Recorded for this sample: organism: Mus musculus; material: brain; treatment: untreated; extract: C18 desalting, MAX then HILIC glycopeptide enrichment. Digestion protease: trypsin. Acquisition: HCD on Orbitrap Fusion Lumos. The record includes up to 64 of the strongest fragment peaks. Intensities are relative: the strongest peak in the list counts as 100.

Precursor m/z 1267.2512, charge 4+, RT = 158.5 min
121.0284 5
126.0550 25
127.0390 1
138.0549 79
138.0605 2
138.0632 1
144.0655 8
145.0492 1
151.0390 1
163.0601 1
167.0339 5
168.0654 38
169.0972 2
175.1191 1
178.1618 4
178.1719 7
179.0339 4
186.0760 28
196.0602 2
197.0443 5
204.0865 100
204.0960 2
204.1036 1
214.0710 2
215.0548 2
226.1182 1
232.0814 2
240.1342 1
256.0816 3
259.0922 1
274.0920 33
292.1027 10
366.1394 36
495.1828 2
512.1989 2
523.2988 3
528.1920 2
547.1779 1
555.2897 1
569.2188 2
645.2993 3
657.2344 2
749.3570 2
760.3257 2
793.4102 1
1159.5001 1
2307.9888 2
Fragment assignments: none made
Ranked matches: none found